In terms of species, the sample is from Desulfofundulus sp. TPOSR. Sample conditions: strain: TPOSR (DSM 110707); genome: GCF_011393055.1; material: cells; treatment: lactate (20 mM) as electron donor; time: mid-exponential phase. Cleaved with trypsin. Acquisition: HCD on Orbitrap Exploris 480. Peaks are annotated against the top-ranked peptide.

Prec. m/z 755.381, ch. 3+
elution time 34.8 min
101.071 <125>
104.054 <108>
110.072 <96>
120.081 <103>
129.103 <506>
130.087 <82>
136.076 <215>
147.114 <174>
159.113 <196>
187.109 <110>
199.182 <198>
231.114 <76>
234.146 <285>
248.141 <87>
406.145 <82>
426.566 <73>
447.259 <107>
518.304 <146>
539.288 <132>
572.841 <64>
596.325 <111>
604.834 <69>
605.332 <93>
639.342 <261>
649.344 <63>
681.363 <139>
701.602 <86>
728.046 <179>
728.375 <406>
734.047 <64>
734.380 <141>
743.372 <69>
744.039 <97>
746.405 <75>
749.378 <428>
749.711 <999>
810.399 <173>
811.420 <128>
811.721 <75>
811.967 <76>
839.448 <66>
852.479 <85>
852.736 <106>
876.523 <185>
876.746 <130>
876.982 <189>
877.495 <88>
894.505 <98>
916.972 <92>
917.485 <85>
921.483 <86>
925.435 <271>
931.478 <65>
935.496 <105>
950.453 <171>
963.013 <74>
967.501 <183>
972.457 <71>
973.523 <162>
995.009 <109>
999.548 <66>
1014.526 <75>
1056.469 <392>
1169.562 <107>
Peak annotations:
147.114 y1
234.146 y2
447.259 y5
518.304 y6
681.363 y7
810.399 y8
925.435 y9
1056.469 y10
1169.562 y11
921.483 y16^2+
995.009 y17^2+
967.501 b7
604.834 b9^2+
129.103 y1-18
130.087 y1-17
187.109 y4-17^2+
839.448 y15-17^2+
963.013 y17-64^2+
406.145 b3-17
950.453 b7-17
539.288 b8-18^2+
596.325 b9-17^2+
101.071 a1
248.141 a2
734.047 precursor-64^3+
749.378 precursor-18^3+
749.711 precursor-17^3+
104.054 Imm-M
120.081 Imm-F
136.076 Imm-Y
605.332 b9^2+ isotope
734.380 precursor-64^3+ isotope
Assignment: QFM(+15.99)FRLQKIMDEYAGGVSK
Posterior probability: 99%
Mods: oxidation on M3
Elemental formula: C101H158N26O29S2
Matched intensity: 61%
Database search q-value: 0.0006
Stretches of unproven order: Q1-F2, F4-Q7, G15-V17